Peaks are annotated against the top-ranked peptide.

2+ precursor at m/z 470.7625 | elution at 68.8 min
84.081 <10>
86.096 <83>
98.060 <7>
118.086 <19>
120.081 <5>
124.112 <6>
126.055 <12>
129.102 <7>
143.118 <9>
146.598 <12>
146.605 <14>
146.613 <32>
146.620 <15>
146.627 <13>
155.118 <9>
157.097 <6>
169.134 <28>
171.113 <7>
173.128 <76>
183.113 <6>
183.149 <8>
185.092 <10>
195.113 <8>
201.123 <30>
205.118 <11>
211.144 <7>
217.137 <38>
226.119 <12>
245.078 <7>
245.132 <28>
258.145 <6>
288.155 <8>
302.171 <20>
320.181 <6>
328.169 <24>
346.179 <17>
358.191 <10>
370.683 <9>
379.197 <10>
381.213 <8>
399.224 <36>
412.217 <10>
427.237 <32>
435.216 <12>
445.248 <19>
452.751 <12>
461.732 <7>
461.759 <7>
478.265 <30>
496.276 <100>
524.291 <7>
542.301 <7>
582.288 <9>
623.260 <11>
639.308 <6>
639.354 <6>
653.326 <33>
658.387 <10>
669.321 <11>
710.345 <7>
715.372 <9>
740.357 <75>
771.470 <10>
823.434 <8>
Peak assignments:
118.086	y1
205.118	y2
302.171	y3
399.224	y4
496.276	y5
245.132	b2
346.179	b3
445.248	b4
542.301	b5
639.354	b6
823.434	b8
381.213	y4-H2O
478.265	y5-H2O
328.169	b3-H2O
427.237	b4-H2O
524.291	b5-H2O
217.137	a2
461.759	precursor-H2O++
157.097	internal-PS-CO
173.128	internal-TV-CO
183.113	internal-TV-H2O
185.092	internal-PS
195.113	internal-PP
201.123	internal-TV
379.197	internal-PPPS
86.096	imm(L/I)
Peptide candidates: {"IMTVPPPSV": "99%"}
Molecular formula: C43H73N9O12S | Monoisotopic mass: 939.5099 Da | Precursor mass error: +0.5 ppm | Cleavages seen: 7 of 8 | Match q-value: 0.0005 | From protein: TraB domain-containing protein (TRABD, Q9H4I3) | Location: 317-325 | Measured neutral mass: 939.510 Da

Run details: The sample under study is from Homo sapiens. Conditions of this sample: run type: fraction series; strain: SK-N-MC expressing HLA-A*02:01; material: cells; health: Ewing sarcoma; treatment: interferon gamma; dose: 100 IU/mL; time: 24 h; extract: HLA class I peptides (bb7.2 immunoprecipitation); fraction: 7. No protease step here; the peptides were measured undigested. Spectra were recorded on Orbitrap Fusion using HCD fragmentation.